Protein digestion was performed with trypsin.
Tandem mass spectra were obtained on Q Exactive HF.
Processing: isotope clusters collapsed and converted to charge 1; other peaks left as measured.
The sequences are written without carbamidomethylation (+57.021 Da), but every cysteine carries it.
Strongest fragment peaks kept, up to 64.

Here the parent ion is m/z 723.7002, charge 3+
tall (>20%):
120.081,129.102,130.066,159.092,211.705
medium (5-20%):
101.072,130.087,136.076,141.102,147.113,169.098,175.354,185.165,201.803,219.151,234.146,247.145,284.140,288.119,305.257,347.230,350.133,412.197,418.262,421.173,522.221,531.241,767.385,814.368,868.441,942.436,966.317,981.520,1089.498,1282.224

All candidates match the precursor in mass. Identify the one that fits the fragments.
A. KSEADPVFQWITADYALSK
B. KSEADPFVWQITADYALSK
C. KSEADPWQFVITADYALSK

C = KSEADPWQFVITADYALSK.

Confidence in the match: secure, 99%
Fragment ions:
- 101.072: imm(Q)
- 120.081: imm(F)
- 129.102: y1-H2O
- 130.087: y1-NH3
- 136.076: imm(Y)
- 147.113: y1
- 159.092: imm(W)
- 219.151: int. FV-CO
- 234.146: y2
- 247.145: int. FV
- 284.140: int. PW
- 288.119: int. SEA
- 347.230: y3
- 350.133: int. ADY
- 412.197: int. PWQ
- 418.262: y4
- 421.173: int. ADYA
- 531.241: b5
- 767.385: y7
- 814.368: b7
- 868.441: y8
- 942.436: b8
- 981.520: y9
- 1089.498: b9